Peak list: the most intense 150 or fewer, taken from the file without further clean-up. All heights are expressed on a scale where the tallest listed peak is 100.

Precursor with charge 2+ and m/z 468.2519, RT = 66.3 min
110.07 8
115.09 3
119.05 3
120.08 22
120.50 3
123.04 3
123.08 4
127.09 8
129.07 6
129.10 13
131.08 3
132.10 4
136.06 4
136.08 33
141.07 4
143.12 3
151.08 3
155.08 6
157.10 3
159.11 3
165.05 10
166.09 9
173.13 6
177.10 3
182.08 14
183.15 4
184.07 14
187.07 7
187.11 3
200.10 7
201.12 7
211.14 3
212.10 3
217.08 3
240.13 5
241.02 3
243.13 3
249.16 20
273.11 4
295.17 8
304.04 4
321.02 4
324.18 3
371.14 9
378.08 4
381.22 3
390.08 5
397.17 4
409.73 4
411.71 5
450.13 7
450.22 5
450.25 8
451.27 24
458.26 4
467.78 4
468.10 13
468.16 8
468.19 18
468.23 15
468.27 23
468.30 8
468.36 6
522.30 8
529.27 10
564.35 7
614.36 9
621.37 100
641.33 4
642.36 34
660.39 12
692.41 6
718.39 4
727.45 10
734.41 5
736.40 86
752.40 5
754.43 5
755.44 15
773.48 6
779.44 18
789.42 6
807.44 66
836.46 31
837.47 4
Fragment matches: 621.37 (y5); 736.40 (y6); 807.44 (y7); 136.08 (imm(Y)); 451.27 (y3); 182.08 (y1); 295.17 (y2); 564.35 (y4); 200.10 (b3); 187.07 (int. AD); 789.42 (y7-18); 129.07 (b2); 754.43 (b8); 641.33 (b7); 718.39 (y6-18)
First choice: GAADGIRLY
Match confidence: 0.99
Other contenders: nothing close
Molecular formula: C41H66N12O13
Monoisotopic mass: 934.4872 Da
Cleavages seen: 7 of 8

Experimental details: Sampled organism(s): Homo sapiens. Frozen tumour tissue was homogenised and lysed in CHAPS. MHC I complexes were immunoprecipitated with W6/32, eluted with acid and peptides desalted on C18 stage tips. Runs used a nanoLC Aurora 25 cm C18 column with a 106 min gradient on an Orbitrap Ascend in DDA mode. The sample: material: primary tumor tissue (colon); clinical group: colorectal signet ring cell carcinoma; extract: HLA class I peptides (W6/32 immunoprecipitation). No protease was added before measurement. Which instrument? Orbitrap Ascend.